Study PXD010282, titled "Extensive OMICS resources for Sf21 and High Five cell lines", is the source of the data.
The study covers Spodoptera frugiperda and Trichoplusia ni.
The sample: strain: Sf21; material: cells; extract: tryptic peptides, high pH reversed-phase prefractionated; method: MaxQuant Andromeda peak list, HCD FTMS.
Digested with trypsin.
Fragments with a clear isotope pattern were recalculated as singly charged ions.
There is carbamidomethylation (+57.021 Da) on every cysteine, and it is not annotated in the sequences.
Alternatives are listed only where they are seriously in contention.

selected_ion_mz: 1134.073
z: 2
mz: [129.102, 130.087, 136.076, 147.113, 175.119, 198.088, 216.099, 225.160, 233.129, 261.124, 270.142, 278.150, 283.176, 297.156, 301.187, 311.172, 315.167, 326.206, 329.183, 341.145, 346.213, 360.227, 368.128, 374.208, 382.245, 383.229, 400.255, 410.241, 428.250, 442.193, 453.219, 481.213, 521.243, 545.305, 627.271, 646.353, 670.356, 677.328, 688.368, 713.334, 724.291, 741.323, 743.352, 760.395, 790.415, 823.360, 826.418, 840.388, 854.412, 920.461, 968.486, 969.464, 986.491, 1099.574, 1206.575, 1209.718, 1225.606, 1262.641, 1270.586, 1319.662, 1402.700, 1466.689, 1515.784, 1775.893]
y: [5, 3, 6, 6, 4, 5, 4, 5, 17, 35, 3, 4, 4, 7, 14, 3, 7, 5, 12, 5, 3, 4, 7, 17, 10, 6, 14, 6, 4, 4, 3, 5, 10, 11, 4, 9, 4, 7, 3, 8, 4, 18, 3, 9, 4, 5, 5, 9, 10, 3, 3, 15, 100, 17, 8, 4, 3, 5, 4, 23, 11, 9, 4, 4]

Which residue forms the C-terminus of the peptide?
Lysine, written K.

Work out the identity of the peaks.
129.10: a2+
130.09: y1-NH3+
136.08: Imm-Y
147.11: y1+
198.09: internal NT-H2O
216.10: internal NT
233.13: internal PY-CO
261.12: internal PY
297.16: b4-H2O+
315.17: b4+
329.18: internal GTGL
341.15: internal PEN
360.23: y3+
368.13: internal M(ox)GY
374.21: internal LPY
400.26: a5+
410.24: b5-H2O+
428.25: b5+
442.19: internal PENT
481.21: internal YIM(ox)G
521.24: internal PYIM(ox)
545.31: y5+
627.27: internal PENTGQ
646.35: y6+
670.36: b7-H2O+
688.37: b7+
760.40: y7+
920.46: y16++
968.49: y9-H2O+
969.46: y9-NH3+
986.49: y9+
1099.57: y10+
1262.64: y11+
1319.66: y12+
1402.70: y13-CH4SO+
1466.69: y13+
1515.78: y14-CH4SO+
1775.89: y16-CH4SO+

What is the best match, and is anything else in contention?
VGTGLPYIM(ox)GYIPENTGQNVK (confidence 99%)

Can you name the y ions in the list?
y1, y3, y5, y6, y7, y9, y10, y11, y12, y13 and y16.

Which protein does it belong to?
Protein-S-isoprenylcysteine O-methyltransferase (LOC118269361, A0A2H1WV57, Spodoptera frugiperda), residues 277 to 297.